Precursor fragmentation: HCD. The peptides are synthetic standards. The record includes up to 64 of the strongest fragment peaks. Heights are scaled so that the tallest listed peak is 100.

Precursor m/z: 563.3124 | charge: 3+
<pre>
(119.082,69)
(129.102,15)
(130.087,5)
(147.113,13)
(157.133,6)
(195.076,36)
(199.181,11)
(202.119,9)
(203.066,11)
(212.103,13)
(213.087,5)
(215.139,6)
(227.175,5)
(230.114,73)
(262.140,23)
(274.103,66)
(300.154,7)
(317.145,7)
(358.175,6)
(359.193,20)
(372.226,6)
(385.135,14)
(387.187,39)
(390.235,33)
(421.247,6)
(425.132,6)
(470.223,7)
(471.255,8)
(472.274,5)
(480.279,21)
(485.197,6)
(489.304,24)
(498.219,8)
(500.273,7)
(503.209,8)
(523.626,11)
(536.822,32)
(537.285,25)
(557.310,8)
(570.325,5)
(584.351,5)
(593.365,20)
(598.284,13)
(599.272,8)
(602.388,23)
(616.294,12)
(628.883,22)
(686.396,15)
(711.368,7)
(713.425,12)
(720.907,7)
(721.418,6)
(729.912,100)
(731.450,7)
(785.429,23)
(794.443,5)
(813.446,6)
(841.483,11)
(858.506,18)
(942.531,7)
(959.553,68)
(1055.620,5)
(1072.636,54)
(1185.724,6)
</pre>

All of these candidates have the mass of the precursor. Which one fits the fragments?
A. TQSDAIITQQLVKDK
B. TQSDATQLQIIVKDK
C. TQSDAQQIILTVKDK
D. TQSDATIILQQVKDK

TQSDAIITQQLVKDK, labeled A. The matched b and y ions number 19 for A, 13 for B, 12 for C and 13 for D.

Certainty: very high
Marked peaks: 129.102 = y(1)-H2O+ | 130.087 = y(1)-NH3+ | 147.113 = y(1)+ | 199.181 = int. II-CO | 202.119 = a(2)+ | 203.066 = int. SD | 212.103 = b(2)-H2O+ | 213.087 = b(2)-NH3+ | 215.139 = int. IT | 227.175 = int. II | 230.114 = b(2)+ | 262.140 = y(2)+ | 274.103 = int. SDA | 300.154 = int. DAI | 317.145 = b(3)+ | 358.175 = int. TQQ | 372.226 = y(3)-H2O+ | 387.187 = int. SDAI | 390.235 = y(3)+ | 421.247 = y(7)-NH3++ | 471.255 = int. ITQQ | 472.274 = y(4)-NH3+ | 480.279 = y(8)++ | 485.197 = b(5)-H2O+ | 489.304 = y(4)+ | 503.209 = b(5)+ | 536.822 = y(9)++ | 557.310 = precursor-H2O+++ | 593.365 = y(10)++ | 598.284 = b(6)-H2O+ | 599.272 = b(6)-NH3+ | 602.388 = y(5)+ | 616.294 = b(6)+ | 628.883 = y(11)++ | 686.396 = y(12)++ | 711.368 = b(7)-H2O+ | 713.425 = y(6)-NH3+ | 720.907 = y(13)-H2O++ | 729.912 = y(13)++ | 785.429 = y(14)-NH3++ | 841.483 = y(7)-NH3+ | 858.506 = y(7)+ | 942.531 = y(8)-NH3+ | 959.553 = y(8)+ | 1055.620 = y(9)-NH3+ | 1072.636 = y(9)+ | 1185.724 = y(10)+